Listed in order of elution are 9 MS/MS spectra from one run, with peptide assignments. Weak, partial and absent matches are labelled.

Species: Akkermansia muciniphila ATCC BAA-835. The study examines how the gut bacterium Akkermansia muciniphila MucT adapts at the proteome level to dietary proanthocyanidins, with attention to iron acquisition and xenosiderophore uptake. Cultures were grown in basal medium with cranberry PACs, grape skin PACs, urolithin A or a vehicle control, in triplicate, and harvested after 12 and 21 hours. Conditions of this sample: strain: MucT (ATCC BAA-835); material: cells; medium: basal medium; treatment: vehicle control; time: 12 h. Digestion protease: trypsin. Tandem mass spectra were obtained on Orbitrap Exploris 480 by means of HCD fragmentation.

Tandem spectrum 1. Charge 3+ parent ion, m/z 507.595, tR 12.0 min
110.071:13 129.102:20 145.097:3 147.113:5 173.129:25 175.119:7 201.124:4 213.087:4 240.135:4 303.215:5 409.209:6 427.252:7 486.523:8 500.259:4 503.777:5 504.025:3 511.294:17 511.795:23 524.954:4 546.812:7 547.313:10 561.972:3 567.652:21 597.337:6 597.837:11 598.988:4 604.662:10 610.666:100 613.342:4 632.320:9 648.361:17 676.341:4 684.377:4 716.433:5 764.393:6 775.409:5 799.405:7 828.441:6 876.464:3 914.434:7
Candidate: KEPDYLVSRDNGK
Estimated confidence: 90%
Stretches of unproven order: K1-E2, P3-L6, S8-G12
Annotation:
- y1-H2O, 129.102
- y1, 147.113
- b2-H2O, 240.135
- y11++, 632.320
- y6, 676.341
- y7, 775.409

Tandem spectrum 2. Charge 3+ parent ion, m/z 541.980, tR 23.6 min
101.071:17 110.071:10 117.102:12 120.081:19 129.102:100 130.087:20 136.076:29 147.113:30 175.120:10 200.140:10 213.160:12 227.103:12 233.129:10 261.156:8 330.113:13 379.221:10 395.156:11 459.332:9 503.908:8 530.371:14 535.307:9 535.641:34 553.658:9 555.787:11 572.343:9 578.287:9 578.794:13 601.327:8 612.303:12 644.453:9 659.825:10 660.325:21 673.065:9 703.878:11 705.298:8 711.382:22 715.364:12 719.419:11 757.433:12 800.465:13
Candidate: SAKNPNVLNNVLVNK
Estimated confidence: 90%
Stretches of unproven order: S1-N6, N9-V13
Annotation:
- y1-H2O, 129.102
- y1-NH3, 130.087
- y1, 147.113
- y2, 261.156
- b6, 612.303
- b7, 711.382
- y7, 800.465

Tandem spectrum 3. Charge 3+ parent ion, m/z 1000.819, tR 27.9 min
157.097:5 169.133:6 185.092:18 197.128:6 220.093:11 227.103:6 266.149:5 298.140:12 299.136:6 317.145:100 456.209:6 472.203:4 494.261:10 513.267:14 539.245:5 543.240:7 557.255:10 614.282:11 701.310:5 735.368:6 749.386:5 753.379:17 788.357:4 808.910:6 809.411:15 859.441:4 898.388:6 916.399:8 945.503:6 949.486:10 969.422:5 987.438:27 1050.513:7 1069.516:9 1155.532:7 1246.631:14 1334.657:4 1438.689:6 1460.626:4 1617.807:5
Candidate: AAEAEAASSQAPAPSVPEAPVPASAETPVPSN
Estimated confidence: 90%
Stretches of unproven order: A1-E5, S9-Q10, P12-A13, P14-V16, P17-V21, P22-T27, P28-V29, S31-N32
Annotation:
- PS-CO internal, 157.097
- VP-CO internal, 169.133
- PS internal, 185.092
- VP internal, 197.128
- y2, 220.093
- PE internal, 227.103
- PAP internal, 266.149
- PEA internal, 298.140
- y3-H2O, 299.136
- y3, 317.145
- PASAE internal, 456.209
- b5, 472.203
- PEAPV internal, 494.261
- y5, 513.267
- b6, 543.240
- PASAET internal, 557.255
- b7, 614.282
- b8, 701.310
- b10-H2O, 898.388
- b10, 916.399
- b11-H2O, 969.422
- b11, 987.438
- y11, 1069.516
- b13, 1155.532
- b16, 1438.689

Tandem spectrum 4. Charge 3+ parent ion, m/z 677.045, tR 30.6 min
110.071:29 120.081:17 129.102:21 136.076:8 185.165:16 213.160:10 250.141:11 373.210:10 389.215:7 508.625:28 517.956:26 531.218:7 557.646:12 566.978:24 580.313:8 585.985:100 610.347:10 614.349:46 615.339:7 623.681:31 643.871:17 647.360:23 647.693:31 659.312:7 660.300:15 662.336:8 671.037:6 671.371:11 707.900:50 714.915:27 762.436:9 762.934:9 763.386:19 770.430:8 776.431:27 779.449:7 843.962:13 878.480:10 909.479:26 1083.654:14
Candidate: ARRDKIFASIQQHFGIAA
Estimated confidence: 90%
Stretches of unproven order: A1-D4, K5-Q11, F14-G15, I16-A18
Annotation:
- imm H, 110.071
- imm F, 120.081
- b4++, 250.141
- b5-NH3, 610.347
- b11++, 643.871
- parent-H2O+++, 671.037
- parent-NH3+++, 671.371
- b12++, 707.900
- b13++, 776.431
- b15++, 878.480

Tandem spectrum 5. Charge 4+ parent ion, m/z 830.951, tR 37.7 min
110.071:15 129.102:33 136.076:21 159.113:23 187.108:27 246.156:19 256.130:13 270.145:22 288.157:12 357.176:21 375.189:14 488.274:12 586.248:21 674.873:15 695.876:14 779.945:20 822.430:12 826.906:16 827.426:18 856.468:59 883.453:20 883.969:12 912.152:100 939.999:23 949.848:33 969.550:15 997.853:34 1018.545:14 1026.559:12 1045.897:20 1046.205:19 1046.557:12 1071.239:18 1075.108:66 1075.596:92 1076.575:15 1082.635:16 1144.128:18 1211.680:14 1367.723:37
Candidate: VSSSLLPTSYHPGIVSHPLHELLPEGIVWR
Estimated confidence: 90%
Stretches of unproven order: V1-S2, S3-L5, P7-H11, G13-H17, P18-L19, P24-R30
Annotation:
- imm H, 110.071
- imm Y, 136.076
- a2, 159.113
- b2, 187.108
- b3-H2O, 256.130
- SSL-H2O internal, 270.145
- SSL internal, 288.157
- SSSL internal, 375.189
- y11++, 674.873
- y13++, 779.945
- y7, 856.468
- y24+++, 912.152
- y25+++, 949.848
- y8, 969.550
- y18++, 1026.559
- b20-H2O++, 1046.557
- y19++, 1075.108
- y9, 1082.635
- y10, 1211.680
- y24++, 1367.723

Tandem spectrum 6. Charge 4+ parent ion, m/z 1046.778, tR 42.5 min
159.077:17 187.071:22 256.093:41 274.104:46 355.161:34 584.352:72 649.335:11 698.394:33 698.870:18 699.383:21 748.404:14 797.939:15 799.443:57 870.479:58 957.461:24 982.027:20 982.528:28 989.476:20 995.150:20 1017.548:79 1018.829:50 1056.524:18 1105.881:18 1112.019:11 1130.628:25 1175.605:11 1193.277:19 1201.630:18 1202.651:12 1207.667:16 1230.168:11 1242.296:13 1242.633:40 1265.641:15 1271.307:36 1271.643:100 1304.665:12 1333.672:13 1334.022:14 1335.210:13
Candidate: DASVSFSEEDINRYLASSIHPQQHGTLAIFATNPAAGIR
Estimated confidence: 90%
Stretches of unproven order: D1-A2, S7-H20, P21-T26, P34-R39
Annotation:
- a2, 159.077
- b2, 187.071
- b3-H2O, 256.093
- b3, 274.104
- b4-H2O, 355.161
- y6, 584.352
- y7, 698.394
- y8, 799.443
- y9, 870.479
- b26+++, 957.461
- y19++, 982.027
- y19++ M+1, 982.528
- b27+++, 995.150
- y10, 1017.548
- b28+++, 1018.829
- b29+++, 1056.524
- y11, 1130.628
- y33+++, 1193.277
- y34+++, 1242.296
- y34+++ M+1, 1242.633
- y35+++, 1271.307
- y35+++ M+1, 1271.643

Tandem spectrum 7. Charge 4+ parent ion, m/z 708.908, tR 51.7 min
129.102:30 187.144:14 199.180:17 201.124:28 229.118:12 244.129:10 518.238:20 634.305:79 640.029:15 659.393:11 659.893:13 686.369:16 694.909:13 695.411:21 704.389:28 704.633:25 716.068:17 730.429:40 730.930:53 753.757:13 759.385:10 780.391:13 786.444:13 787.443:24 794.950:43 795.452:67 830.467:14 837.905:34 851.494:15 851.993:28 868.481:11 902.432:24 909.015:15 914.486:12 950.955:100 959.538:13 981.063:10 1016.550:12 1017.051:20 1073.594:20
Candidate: LALCELTARTLKHGLGLLGIQLPDRM
Estimated confidence: 60%
Annotation:
- y4, 518.238
- parent-H2O++++, 704.389
- parent-H2O++++ M+1, 704.633
- y6, 759.385
- b16-H2O++, 830.467
- b19++, 981.063

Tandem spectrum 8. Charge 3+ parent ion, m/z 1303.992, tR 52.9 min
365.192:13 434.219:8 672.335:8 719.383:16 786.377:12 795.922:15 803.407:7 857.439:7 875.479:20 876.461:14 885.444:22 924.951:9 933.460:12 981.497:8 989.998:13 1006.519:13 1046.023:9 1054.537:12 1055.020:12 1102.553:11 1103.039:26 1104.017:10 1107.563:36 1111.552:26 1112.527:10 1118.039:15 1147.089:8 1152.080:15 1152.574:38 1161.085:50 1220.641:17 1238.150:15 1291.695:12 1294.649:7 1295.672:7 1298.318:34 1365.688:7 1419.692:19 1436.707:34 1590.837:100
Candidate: (pyro)-QVHLDELTRSDAAPAFGGIENVP(ox)TTAITMGVATIMGAR
Estimated confidence: 80%
Annotation:
- y4, 434.219
- y7, 719.383
- y9, 875.479
- b18++, 924.951
- b19++, 981.497
- y10, 1006.519
- b20++, 1046.023
- b21++, 1103.039
- y11, 1107.563
- b22++, 1152.574
- y12, 1220.641
- y13, 1291.695
- parent-NH3+++, 1298.318
- y28-H2O++, 1365.688
- b13, 1419.692

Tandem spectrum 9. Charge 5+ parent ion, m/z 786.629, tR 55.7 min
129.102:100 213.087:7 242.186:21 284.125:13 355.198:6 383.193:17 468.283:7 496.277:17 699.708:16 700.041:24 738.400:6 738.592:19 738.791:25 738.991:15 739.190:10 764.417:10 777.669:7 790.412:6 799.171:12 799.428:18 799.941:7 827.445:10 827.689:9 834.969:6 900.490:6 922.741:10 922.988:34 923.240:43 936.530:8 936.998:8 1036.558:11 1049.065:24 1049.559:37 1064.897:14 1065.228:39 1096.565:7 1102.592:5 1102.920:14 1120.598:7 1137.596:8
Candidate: LKPDAVLPEELKEVEAAPEAMAAALFDLLRERTHR
Estimated confidence: 60%
Annotation:
- b2, 242.186
- y18+++, 699.708
- y18+++ M+1, 700.041
- y14++, 834.969
- y15++, 900.490
- y18++, 1049.065
- y18++ M+1, 1049.559
- y28+++, 1064.897
- y28+++ M+1, 1065.228
- y29+++, 1102.592
- y29+++ M+1, 1102.920